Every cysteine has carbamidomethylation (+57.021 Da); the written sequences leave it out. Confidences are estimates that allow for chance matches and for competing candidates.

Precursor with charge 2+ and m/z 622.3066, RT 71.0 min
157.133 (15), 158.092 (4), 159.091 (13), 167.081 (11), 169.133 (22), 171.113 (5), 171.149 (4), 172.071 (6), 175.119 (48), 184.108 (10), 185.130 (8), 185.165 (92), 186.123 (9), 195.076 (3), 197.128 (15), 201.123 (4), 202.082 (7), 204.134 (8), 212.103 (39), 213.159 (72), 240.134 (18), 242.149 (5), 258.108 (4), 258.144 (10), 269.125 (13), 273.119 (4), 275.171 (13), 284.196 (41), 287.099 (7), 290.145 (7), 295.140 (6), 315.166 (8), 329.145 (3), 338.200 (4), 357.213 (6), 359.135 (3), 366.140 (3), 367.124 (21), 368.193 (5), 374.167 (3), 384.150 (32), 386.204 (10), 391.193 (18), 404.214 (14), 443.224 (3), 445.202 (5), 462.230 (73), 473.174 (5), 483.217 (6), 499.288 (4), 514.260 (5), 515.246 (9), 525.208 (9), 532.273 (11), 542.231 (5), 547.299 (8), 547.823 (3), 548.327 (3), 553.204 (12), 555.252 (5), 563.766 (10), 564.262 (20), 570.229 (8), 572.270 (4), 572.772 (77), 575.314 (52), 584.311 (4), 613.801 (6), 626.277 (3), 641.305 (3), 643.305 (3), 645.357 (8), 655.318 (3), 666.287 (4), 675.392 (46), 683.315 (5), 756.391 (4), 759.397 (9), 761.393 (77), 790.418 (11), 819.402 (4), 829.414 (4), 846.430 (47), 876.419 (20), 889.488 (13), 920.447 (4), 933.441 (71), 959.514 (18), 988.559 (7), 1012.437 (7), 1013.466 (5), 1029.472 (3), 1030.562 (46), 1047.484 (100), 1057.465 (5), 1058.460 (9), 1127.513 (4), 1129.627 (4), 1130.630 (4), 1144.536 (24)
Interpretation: VPNGDWIATDR
Confidence: 0.99
Close rivals: none
Modifications: none
Chemical formula: C54H82N16O18
Precursor mass error: -0.5 ppm
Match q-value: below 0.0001
Taxon: Ruegeria pomeroyi
Matched peaks: 1047.48 is y9+, 572.77 is y10++, 761.39 is y6+, 462.23 is y4+, 933.44 is y8+, 575.31 is y5+, 175.12 is y1+, 212.10 is int(PN), 384.15 is int(PNGD), 1144.54 is y10+, 169.13 is a2+, 876.42 is y7+, 564.26 is y10-NH3++, 391.19 is y3+, 157.13 is int(IA-CO), 197.13 is b2+, 269.13 is int(PNG), 159.09 is imm W, 563.77 is y10-H2O++, 184.11 is int(PN-CO), 515.25 is y9-H2O++, 570.23 is int(PNGDW), 185.13 is int(IA), 287.10 is int(NGD), 290.15 is y2+, 172.07 is int(NG), 483.22 is b5+, 683.32 is int(PNGDWI), 368.19 is b4+, 445.20 is y4-NH3+, 473.17 is int(NGDW), 273.12 is y2-NH3+, 158.09 is y1-NH3+, 1127.51 is y10-NH3+, 374.17 is y3-NH3+, 359.14 is int(GDW), 1029.47 is y9-H2O+
Probable co-eluting peptide: IVAISNLQEAGK [z=2] - 204.13 is y2+, 213.16 is b2+, 275.17 is y3+, 284.20 is b3+, 404.21 is y4+, 532.27 is y5+, 645.36 is y6+, 759.40 is y7+, 846.43 is y8+, 959.51 is y9+

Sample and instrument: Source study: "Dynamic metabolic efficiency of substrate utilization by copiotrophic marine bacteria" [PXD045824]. Species in the dataset: Alteromonas macleodii and Ruegeria pomeroyi DSS-3. Recorded for this sample: strain: DSS-3; material: cells; medium: acetate. Proteins were digested with trypsin. Recorded on Orbitrap Fusion.